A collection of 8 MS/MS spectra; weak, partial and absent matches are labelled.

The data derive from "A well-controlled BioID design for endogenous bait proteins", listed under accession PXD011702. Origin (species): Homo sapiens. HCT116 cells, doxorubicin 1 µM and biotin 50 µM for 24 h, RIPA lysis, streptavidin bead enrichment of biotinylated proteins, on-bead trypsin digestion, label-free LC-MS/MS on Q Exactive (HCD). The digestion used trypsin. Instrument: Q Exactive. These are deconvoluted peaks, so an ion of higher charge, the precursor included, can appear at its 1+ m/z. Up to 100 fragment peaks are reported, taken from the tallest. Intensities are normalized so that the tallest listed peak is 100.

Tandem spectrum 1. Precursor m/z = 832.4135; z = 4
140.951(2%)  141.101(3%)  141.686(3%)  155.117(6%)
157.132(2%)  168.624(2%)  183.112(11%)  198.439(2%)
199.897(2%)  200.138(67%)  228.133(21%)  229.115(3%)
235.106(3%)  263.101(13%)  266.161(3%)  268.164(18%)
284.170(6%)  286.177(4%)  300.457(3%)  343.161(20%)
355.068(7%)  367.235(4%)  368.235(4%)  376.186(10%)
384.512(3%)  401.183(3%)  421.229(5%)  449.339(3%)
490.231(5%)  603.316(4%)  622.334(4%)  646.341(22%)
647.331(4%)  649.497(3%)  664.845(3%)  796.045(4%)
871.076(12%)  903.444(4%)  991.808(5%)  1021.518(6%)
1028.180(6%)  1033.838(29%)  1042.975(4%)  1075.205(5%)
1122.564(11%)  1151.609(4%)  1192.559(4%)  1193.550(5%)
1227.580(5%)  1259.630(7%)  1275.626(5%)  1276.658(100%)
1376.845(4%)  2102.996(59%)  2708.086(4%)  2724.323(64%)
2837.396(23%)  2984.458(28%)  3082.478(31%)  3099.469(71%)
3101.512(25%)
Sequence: NIDFLLNLSGHPEFEAGNVHTDFIPQHHK
Match probability: 0.90
Other candidates: none in contention
Bond coverage: 13 of 28
Taxon: Homo sapiens
Identified fragments: 200.14 is a2; 228.13 is b2; 229.12 is internal ID; 235.11 is internal DF-CO; 263.10 is internal DF; 266.16 is y2-H2O; 284.17 is y2; 343.16 is b3; 376.19 is internal IDF; 421.23 is y3; 490.23 is b4; 603.32 is b5; 646.34 is y5; 871.08 is y23³⁺; 1021.52 is y8; 1033.84 is y27³⁺; 1122.56 is y9; 1192.56 is y21²⁺; 1259.63 is y10; 2103.00 is y18; 2724.32 is y24; 2837.40 is y25; 2984.46 is y26; 3082.48 is y27-NH3; 3099.47 is y27

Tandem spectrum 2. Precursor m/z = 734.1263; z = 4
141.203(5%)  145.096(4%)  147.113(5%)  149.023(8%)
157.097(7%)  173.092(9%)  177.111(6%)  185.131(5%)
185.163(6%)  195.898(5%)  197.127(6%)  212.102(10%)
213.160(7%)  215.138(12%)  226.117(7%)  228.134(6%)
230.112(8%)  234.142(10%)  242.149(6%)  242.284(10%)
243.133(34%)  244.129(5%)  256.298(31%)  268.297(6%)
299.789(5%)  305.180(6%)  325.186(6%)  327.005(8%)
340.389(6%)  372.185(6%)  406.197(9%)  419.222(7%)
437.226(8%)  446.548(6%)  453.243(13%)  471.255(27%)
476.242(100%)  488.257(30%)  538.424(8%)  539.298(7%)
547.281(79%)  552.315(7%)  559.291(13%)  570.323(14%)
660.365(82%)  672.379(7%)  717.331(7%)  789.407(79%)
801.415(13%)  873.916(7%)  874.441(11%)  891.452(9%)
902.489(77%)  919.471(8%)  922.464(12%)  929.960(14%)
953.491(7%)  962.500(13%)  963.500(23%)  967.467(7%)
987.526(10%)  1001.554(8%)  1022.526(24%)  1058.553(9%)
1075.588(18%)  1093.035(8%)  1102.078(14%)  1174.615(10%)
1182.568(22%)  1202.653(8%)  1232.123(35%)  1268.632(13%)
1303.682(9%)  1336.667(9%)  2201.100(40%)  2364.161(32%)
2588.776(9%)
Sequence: VGATAAVYSAAILEYLTAEVLELAGNASK with a calcium ion in place of two protons (+37.947 Da) (unlocalised)
Match probability: 0.90
Other candidates: none in contention
Identified fragments: 145.10 is internal AT-CO; 147.11 is y1; 157.10 is b2; 173.09 is internal AT; 185.16 is internal VL-CO; 197.13 is internal LT-H2O; 213.16 is internal VL; 215.14 is internal LT; 226.12 is internal ATA-H2O; 228.13 is b3; 230.11 is y5-NH3²⁺; 234.14 is y2; 242.15 is internal AAV; 243.13 is internal LE; 244.13 is internal ATA; 305.18 is y3; 419.22 is y4; 453.24 is b6-H2O; 471.26 is b6; 476.24 is y5; 547.28 is y6; 552.32 is b7-H2O; 570.32 is b7; 660.37 is y7; 789.41 is y8; 891.45 is b10; 902.49 is y9; 929.96 is y17²⁺; 962.50 is b11; 1001.55 is y10; 1075.59 is b12; 1182.57 is y22²⁺; 1232.12 is y23²⁺; 2201.10 is y21; 2364.16 is y22

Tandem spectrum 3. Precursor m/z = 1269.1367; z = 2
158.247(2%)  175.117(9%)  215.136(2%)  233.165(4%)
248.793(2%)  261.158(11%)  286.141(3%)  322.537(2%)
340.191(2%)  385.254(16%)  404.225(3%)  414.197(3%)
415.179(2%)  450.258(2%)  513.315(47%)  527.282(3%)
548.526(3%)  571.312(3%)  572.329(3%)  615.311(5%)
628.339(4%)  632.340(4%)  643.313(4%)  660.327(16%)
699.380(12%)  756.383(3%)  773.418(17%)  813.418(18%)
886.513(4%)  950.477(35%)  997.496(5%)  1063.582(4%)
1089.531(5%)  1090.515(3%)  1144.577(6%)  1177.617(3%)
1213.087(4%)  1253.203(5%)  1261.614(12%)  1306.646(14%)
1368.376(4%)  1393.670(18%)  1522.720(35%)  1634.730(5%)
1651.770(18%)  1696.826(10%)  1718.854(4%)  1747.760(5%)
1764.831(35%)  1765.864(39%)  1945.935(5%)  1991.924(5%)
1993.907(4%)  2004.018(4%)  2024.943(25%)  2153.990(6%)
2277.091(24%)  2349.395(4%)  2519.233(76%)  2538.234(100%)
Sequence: IFVGENILEESENLHNADQPLR
Match probability: 0.99
Other candidates: none in contention
Bond coverage: 17 of 21
Identified fragments: 175.12 is y1; 233.17 is a2; 261.16 is b2; 286.14 is internal VGE; 385.25 is y3; 414.20 is internal GENI; 513.32 is y4; 628.34 is y5; 632.34 is a6; 643.31 is b6-NH3; 660.33 is b6; 699.38 is y6; 756.38 is b7-NH3; 773.42 is b7; 813.42 is y7; 886.51 is b8; 950.48 is y8; 1063.58 is y9; 1089.53 is y19²⁺; 1144.58 is b10; 1177.62 is y10; 1306.65 is y11; 1393.67 is y12; 1522.72 is y13; 1634.73 is y14-NH3; 1651.77 is y14; 1764.83 is y15; 2024.94 is b18; 2277.09 is y20

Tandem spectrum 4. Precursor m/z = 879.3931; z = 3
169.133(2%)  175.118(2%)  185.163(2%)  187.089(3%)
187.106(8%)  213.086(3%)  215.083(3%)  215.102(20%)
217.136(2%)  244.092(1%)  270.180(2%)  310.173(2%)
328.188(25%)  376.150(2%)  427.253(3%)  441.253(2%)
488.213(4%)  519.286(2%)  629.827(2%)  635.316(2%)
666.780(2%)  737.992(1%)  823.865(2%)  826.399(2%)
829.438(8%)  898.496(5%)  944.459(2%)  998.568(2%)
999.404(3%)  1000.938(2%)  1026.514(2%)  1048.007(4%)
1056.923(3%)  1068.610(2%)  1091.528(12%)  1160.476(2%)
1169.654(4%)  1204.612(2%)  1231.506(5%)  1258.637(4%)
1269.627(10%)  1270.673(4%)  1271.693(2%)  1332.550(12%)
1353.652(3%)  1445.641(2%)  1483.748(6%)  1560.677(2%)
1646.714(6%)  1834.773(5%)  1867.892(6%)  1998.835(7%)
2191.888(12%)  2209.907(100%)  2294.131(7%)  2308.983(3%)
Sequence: DVLVPDYGMS(-18.01)NLTACNW(+15.99)CHGTSVR
Match probability: 0.35
Other candidates: something unlisted - 0.65
Identified fragments: 175.12 is y1; 187.11 is a2; 213.09 is internal PD; 215.10 is b2; 310.17 is b3-H2O; 328.19 is b3; 376.15 is internal PDY; 427.25 is b4; 519.29 is y5; 666.78 is y12-H2O²⁺; 823.87 is y15²⁺; 1056.92 is y19²⁺; 1160.48 is y10-H2O; 1231.51 is y11-H2O; 1332.55 is y12-H2O; 1445.64 is y13-H2O; 1560.68 is y14-NH3; 1646.71 is y15; 1834.77 is y17; 2191.89 is y20-H2O; 2209.91 is y20; 2308.98 is y21

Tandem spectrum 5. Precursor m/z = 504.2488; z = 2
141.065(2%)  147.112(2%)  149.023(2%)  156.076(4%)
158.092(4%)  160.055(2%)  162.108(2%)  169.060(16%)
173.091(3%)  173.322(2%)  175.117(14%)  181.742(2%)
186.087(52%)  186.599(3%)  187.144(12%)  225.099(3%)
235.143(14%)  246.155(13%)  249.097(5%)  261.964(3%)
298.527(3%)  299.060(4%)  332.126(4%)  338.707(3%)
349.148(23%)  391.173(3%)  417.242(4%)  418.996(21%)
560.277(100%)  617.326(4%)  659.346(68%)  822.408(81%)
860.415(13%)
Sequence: GQYVGGAEAR
Match probability: 0.99
Other candidates: none in contention
Bond coverage: 5 of 9
Taxon: Streptomyces avidinii
Identified fragments: 158.09 is a2; 169.06 is b2-NH3; 175.12 is y1; 186.09 is b2; 246.16 is y2; 332.13 is b3-NH3; 349.15 is b3; 560.28 is y6; 659.35 is y7; 822.41 is y8

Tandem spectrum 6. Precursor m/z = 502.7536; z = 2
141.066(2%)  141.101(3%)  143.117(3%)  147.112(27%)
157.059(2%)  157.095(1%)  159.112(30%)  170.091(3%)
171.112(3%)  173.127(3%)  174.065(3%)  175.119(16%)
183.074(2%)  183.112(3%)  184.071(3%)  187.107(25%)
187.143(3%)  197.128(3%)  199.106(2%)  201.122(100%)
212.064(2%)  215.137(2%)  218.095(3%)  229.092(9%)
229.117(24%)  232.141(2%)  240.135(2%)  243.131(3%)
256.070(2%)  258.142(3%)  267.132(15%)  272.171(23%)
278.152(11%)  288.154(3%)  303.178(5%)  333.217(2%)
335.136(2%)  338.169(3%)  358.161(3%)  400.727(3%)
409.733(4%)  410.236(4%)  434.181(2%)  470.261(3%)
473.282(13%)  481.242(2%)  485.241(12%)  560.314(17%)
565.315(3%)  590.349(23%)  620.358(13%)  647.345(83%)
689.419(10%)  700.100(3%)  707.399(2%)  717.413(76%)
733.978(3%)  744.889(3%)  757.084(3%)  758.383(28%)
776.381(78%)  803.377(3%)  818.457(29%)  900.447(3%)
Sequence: DLESSGLQR
Match probability: 0.99
Other candidates: none in contention
Bond coverage: 6 of 8
Taxon: Homo sapiens
Identified fragments: 143.12 is internal GL-CO; 171.11 is internal GL; 175.12 is y1; 201.12 is a2; 215.14 is internal LE-CO; 229.12 is b2; 240.14 is internal SGL-H2O; 243.13 is internal LE; 258.14 is internal SGL; 303.18 is y2; 358.16 is b3; 473.28 is y4; 560.31 is y5; 647.35 is y6; 758.38 is y7-H2O; 776.38 is y7

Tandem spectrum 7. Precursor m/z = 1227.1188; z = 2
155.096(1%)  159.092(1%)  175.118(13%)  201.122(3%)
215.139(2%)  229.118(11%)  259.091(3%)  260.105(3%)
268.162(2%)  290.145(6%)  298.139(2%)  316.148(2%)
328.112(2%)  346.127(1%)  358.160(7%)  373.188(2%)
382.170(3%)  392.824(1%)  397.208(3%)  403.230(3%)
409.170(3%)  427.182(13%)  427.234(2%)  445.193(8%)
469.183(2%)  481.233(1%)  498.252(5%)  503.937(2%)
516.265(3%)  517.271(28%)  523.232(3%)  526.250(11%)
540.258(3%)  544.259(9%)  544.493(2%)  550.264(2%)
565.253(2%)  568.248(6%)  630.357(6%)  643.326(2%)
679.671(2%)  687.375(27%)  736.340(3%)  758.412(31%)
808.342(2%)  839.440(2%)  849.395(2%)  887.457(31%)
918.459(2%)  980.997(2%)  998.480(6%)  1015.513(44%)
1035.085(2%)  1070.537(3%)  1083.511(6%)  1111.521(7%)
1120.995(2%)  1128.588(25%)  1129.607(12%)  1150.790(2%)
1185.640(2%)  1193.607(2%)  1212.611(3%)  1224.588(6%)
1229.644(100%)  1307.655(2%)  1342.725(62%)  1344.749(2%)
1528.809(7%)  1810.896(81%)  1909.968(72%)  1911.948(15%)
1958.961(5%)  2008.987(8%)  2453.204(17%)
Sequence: VEESVVN(-17.03)QGWITLQEAGINLDR
Match probability: 0.65
Other candidates: VEESVVNQ(-17.03)GWITLQEAGINLDR - 0.05; something unlisted - 0.30
Identified fragments (top candidate): 159.09 is imm(W); 175.12 is y1; 201.12 is a2; 215.14 is internal IT; 229.12 is b2; 259.09 is internal EE; 290.15 is y2; 298.14 is internal ESV-H2O; 316.15 is internal ESV; 358.16 is b3; 382.17 is internal VN(-17.03)QG; 403.23 is y3; 427.18 is b4-H2O; 445.19 is b4; 469.18 is internal N(-17.03)QGW; 516.27 is a5; 517.27 is y4; 526.25 is b5-H2O; 544.26 is b5; 630.36 is y5; 643.33 is b6; 687.38 is y6; 758.41 is y7; 887.46 is y8; 998.48 is y9-NH3; 1015.51 is y9; 1128.59 is y10; 1212.61 is y11-NH3; 1224.59 is b11; 1229.64 is y11; 1342.73 is y12; 1528.81 is y13; 1810.90 is y16; 1909.97 is y17

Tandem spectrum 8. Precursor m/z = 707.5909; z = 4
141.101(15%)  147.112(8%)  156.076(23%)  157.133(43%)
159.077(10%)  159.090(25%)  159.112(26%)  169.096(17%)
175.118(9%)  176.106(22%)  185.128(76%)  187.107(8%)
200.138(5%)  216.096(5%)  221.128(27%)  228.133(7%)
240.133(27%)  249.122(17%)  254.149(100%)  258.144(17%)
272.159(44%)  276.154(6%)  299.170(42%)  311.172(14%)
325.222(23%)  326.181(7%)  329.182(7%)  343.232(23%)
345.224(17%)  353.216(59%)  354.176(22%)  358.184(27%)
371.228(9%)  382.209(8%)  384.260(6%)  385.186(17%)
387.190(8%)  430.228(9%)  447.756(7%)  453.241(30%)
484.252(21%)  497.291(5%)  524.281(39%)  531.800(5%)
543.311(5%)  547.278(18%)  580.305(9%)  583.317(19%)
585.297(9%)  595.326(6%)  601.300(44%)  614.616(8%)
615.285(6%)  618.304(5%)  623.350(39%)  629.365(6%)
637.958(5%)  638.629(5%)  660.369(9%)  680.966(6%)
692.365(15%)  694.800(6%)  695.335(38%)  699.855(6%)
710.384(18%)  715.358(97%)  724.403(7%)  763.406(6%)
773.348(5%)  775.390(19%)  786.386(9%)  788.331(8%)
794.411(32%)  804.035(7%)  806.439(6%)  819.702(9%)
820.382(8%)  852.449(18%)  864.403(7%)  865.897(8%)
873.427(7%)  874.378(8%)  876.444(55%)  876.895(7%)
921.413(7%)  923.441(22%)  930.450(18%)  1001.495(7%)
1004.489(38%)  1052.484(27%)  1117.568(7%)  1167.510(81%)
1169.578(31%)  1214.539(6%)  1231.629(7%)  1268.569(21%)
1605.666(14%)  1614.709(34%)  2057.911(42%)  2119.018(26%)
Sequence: none found